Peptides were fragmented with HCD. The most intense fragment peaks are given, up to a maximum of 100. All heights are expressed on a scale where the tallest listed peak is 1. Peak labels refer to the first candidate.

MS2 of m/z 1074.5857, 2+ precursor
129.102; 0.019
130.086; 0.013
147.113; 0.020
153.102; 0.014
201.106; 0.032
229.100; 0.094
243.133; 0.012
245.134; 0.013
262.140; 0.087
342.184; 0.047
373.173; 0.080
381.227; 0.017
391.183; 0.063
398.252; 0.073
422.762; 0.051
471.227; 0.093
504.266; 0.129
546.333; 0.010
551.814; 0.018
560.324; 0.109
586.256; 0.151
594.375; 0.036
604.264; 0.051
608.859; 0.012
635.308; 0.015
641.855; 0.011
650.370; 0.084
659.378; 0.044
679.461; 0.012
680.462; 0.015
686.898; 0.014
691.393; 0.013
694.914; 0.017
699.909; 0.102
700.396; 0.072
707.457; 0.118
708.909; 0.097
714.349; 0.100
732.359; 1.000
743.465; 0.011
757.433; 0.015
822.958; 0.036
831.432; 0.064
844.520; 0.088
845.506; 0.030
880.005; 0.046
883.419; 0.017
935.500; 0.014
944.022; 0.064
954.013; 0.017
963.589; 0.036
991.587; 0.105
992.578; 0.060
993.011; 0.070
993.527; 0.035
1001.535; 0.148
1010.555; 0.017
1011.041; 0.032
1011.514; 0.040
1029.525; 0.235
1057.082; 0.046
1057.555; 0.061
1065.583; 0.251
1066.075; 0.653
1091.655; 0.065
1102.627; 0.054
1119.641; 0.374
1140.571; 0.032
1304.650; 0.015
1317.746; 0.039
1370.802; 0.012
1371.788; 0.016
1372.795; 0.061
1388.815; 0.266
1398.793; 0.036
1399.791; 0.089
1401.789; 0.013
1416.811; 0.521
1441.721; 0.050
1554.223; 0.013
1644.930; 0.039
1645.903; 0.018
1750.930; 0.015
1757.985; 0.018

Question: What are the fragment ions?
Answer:
| m/z | ion |
|---|---|
| 129.102 | y1-H2O |
| 130.086 | y1-NH3 |
| 147.113 | y1 |
| 201.106 | int PM-CO |
| 229.100 | int PM |
| 243.133 | int LE |
| 245.134 | int ML |
| 262.140 | y2 |
| 342.184 | int PML |
| 373.173 | y3-H2O |
| 381.227 | b3-NH3 |
| 391.183 | y3 |
| 398.252 | b3 |
| 471.227 | int PMLE |
| 504.266 | y4 |
| 551.814 | b9-NH3²⁺ |
| 560.324 | b9²⁺ |
| 586.256 | int PMLED |
| 594.375 | b5 |
| 608.859 | b10²⁺ |
| 635.308 | y5 |
| 650.370 | b11-H2O²⁺ |
| 659.378 | b11²⁺ |
| 679.461 | a6 |
| 699.909 | b12-H2O²⁺ |
| 700.396 | b12-NH3²⁺ |
| 707.457 | b6 |
| 708.909 | b12²⁺ |
| 714.349 | y6-H2O |
| 732.359 | y6 |
| 757.433 | b13²⁺ |
| 822.958 | b14²⁺ |
| 831.432 | y7 |
| 844.520 | b7 |
| 935.500 | b16-NH3²⁺ |
| 944.022 | b16²⁺ |
| 954.013 | y16²⁺ |
| 963.589 | a8 |
| 991.587 | b8 |
| 993.011 | b17-NH3²⁺ |
| 1001.535 | b17²⁺ |
| 1010.555 | y17²⁺ |
| 1011.514 | y9-H2O |
| 1029.525 | y9 |
| 1065.583 | precursor-H2O²⁺ |
| 1066.075 | precursor-NH3²⁺ |
| 1091.655 | a9 |
| 1102.627 | b9-NH3 |
| 1119.641 | b9 |
| 1140.571 | y10-NH3 |
| 1304.650 | y11 |
| 1317.746 | b11 |
| 1388.815 | a12 |
| 1398.793 | b12-H2O |
| 1399.791 | b12-NH3 |
| 1416.811 | b12 |
| 1441.721 | y12 |
| 1644.930 | b14 |
| 1750.930 | y15 |
| 1757.985 | b15 |

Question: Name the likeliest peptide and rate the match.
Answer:
#1 QIRPVIHFQPTVPMLEDK (confidence 99%)

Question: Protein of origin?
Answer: Transmembrane protein 266 (TMEM266, Q2M3C6), residues 489 to 506.